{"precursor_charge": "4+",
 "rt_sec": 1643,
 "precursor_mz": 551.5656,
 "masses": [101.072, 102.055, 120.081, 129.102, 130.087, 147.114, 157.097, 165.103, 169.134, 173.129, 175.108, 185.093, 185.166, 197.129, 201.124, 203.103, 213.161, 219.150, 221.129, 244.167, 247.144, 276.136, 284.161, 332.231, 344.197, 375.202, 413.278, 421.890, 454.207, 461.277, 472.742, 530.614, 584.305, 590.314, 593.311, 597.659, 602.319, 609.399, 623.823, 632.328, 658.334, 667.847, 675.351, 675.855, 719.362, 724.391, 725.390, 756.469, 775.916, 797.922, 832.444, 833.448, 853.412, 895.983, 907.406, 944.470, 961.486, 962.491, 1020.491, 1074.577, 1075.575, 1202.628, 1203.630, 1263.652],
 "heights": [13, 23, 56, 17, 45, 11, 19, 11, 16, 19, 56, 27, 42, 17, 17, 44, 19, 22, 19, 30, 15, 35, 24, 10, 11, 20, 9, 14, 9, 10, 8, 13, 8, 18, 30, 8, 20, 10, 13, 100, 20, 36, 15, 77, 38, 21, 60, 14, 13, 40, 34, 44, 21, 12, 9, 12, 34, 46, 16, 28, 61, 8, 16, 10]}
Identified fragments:
147.114 → y1
244.167 → y2
1263.652 → y11
632.328 → y11^2
421.890 → y11^3
667.847 → y12^2
724.391 → y13^2
797.922 → y14^2
895.983 → y16^2
597.659 → y16^3
213.161 → b2
413.278 → b4
609.399 → b6
756.469 → b7
129.102 → y1-H2O
130.087 → y1-NH3
185.166 → a2
344.197 → PVF internal
102.055 → imm. E
120.081 → imm. F
Putative peptide: VIVTPVFLAPGNHTERDIPK (prob. 0.90)
PTMs: none; Chemical formula: C101H163N27O28; Error: +7.8 ppm; Backbone bonds with an ion: 8 of 19; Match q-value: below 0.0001; Protein's organism: Methanococcus maripaludis; Observed mass: 2202.233 Da; Residues whose order the peaks leave open: V1-I2, V3-T4, P5-V6, P10-I18
Probably co-isolated: TTVFQLEIEEEGKK, charge 3, m/z 550.96; its peaks: b2 203.103, y3 332.231, y4 461.277, y5 590.314, y6 719.362, y7 832.444, y8 961.486, y9 1074.577, y10 1202.628

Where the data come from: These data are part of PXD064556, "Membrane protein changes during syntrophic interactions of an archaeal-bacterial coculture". The study's record names Nitratidesulfovibrio vulgaris str. Hildenborough and Methanococcus maripaludis S2. Digested with trypsin. Fragmentation by HCD; spectra measured on Orbitrap Exploris 480.